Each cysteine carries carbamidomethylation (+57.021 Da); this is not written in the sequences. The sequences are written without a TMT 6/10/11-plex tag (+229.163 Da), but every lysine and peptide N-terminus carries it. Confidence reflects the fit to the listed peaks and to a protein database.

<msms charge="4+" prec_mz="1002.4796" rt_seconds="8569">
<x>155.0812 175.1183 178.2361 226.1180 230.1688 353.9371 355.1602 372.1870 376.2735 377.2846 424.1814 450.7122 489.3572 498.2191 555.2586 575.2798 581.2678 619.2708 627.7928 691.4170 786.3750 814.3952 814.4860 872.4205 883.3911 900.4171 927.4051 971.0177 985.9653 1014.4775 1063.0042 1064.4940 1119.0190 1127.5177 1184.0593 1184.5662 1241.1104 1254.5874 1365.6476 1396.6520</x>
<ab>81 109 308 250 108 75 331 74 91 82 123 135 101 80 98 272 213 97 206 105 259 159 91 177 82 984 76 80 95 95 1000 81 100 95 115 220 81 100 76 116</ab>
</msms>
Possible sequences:
1. ACNPNNPQECLLLEPGLDDIMENSKDYNER (confidence 0.90)
Molecular formula: C162[13C]8H270N44[15N]2O59S3
Precursor error: -0.5 ppm
Share of listed intensity explained: 70%
Bonds covered: 11 of 29
Protein: Angiotensin-converting enzyme 2 (ACE2, Q56H28)
Neutral mass: 4005.889 Da
Fragment matches: y1 = 175.1183 | y4 = 581.2678 | y11(2+) = 814.3952 | y14(2+) = 985.9653 | y15(2+) = 1014.4775 | y16(2+) = 1063.0042 | y17(2+) = 1127.5177 | y18(2+) = 1184.0593 | b3 = 575.2798 | b5 = 786.3750 | b6 = 900.4171 | y9-H2O = 1365.6476 | y17-NH3(2+) = 1119.0190 | b6-NH3 = 883.3911 | a6 = 872.4205 | int PG = 155.0812 | int PQ = 226.1180 | int PQE = 355.1602 | int PGLDD = 498.2191 | tag ion = 230.1688 | y18(2+) M+1 = 1184.5662

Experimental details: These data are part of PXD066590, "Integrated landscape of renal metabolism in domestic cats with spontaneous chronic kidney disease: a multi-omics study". Organism of origin: Felis catus. The sample: material: kidney cortex. Enzyme used for proteolysis: trypsin. Source instrument: Orbitrap Fusion Lumos.